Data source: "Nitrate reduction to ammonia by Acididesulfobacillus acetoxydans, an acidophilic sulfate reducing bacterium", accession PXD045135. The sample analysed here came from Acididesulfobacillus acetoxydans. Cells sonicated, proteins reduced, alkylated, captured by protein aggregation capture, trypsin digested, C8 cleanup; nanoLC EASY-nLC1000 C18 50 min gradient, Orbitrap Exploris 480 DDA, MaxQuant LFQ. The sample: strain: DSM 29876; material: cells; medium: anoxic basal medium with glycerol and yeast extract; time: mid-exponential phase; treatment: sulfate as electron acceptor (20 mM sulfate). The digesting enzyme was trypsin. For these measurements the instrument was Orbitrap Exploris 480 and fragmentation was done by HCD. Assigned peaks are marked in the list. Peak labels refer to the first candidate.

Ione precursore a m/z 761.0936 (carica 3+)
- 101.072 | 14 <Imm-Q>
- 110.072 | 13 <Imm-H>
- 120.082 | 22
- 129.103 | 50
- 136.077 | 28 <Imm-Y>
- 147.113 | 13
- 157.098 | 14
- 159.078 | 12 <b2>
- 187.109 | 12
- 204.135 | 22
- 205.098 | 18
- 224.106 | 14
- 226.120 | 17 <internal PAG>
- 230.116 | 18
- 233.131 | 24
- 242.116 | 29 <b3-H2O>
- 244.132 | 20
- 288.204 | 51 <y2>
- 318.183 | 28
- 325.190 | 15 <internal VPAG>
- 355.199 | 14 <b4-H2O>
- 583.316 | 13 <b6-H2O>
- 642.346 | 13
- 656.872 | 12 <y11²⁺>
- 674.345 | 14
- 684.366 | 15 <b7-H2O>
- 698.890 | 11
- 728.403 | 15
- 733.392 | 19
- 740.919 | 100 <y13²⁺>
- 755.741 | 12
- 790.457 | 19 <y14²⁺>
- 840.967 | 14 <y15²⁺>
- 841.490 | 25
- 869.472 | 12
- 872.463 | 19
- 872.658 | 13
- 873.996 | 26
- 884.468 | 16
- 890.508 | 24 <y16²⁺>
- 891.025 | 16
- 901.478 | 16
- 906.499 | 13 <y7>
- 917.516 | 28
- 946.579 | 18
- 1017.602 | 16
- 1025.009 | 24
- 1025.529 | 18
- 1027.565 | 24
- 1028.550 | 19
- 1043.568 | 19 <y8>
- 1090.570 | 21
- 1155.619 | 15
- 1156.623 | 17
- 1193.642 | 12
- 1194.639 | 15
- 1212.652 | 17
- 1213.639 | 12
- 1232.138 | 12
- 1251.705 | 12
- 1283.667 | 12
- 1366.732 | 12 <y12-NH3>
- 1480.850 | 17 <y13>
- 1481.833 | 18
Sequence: GTTLEVTVPAGVLHYQIVDIR
How sure: 90%
Molecular formula: C103H169N27O31 | Calculated monoisotopic mass: 2280.2478 Da | Precursor error: +4.9 ppm | Share of listed intensity explained: 36% | Bond coverage: 9 of 20 | Protein match: Transcription elongation factor GreA (greA, A0A8S0XAJ1)